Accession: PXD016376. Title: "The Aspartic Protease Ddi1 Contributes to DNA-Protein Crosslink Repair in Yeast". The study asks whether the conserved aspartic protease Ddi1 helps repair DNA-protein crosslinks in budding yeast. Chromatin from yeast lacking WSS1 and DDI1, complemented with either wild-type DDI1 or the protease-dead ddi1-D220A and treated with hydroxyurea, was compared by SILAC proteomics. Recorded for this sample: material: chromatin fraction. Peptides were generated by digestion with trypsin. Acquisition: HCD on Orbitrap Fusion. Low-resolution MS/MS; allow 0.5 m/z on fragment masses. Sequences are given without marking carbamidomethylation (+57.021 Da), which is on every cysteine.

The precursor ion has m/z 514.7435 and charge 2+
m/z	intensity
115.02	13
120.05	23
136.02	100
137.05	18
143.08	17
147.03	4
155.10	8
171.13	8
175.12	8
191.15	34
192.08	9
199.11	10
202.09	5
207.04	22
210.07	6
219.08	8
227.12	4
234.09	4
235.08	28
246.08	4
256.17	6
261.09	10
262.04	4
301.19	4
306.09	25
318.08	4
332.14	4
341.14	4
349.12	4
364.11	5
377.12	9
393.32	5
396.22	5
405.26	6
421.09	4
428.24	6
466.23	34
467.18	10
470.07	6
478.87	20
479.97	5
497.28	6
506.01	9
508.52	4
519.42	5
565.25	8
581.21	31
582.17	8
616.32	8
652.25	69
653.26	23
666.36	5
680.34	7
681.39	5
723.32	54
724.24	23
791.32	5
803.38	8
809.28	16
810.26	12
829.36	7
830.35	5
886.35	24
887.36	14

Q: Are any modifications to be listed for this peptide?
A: No modification to report.

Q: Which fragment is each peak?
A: 136.02 imm(Y), 652.25 y6+, 723.32 y7+, 466.23 y4+, 581.21 y5+, 306.09 b3+, 886.35 y8+, 724.24 y7+ iso1, 653.26 y6+ iso1, 143.08 b2+, 887.36 y8+ iso1, 115.02 a2+, 467.18 y4+ iso1, 377.12 b4+, 506.01 prec-H2O++, 175.12 y1+, 582.17 y5+ iso1, 246.08 y2+, 349.12 a4+

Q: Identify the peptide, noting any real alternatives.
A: AAYAADGYAR
Probability correct: 99%

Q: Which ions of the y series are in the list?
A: y1, y2, y4, y5, y6, y7 and y8.